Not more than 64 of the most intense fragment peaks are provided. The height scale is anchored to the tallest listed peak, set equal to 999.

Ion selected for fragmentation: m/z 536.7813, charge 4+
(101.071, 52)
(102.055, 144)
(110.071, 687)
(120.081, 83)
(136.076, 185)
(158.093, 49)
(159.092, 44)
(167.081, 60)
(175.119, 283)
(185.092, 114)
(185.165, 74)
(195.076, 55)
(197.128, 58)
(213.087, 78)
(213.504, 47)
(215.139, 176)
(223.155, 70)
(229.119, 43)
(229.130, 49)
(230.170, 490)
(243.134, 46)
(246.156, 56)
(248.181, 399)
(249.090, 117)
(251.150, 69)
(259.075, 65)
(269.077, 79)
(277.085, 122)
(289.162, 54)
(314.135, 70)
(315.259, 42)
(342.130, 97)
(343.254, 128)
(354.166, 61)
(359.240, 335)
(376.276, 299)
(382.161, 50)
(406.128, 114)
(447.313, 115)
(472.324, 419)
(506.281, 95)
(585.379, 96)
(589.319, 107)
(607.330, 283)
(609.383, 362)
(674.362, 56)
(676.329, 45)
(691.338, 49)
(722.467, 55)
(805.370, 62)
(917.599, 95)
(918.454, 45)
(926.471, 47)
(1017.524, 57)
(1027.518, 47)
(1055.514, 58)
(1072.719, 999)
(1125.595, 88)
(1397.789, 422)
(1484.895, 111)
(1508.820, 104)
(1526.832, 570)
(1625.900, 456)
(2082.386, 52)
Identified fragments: y(1) +R = 175.119; y(2) +A = 246.156; y(3) +L = 359.240; y(4) +I = 472.324; y(5) +H = 609.383; y(6) +L = 722.467; y(1)-NH3 = 158.093; y(2)-NH3 = 229.130; E immonium = 102.055; H immonium = 110.071; tag ion = 230.170
Peptide: [TMT6plex]-M[Oxidation]EEIVEGC[Carbamidomethyl]TGALHILAR 90%
Formula: C88[13C]4H155N24[15N]O29S2 | Monoisotopic mass: 2143.0969 Da | Precursor error: -0.4 ppm | Bonds covered: 6 of 16 | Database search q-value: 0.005

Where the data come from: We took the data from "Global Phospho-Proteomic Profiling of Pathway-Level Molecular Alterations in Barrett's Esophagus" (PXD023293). Source organism: Homo sapiens. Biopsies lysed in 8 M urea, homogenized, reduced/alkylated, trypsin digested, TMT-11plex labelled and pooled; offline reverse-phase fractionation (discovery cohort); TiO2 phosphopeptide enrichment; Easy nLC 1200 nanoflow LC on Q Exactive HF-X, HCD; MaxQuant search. The sample: material: esophageal biopsy; multiplexed: Barrett's esophagus, paired adjacent normal and non-Barrett's control biopsies. The protease used was trypsin. Measured on Q Exactive HF-X. Fragment peaks have been charge-reduced to 1+ wherever their charge could be determined.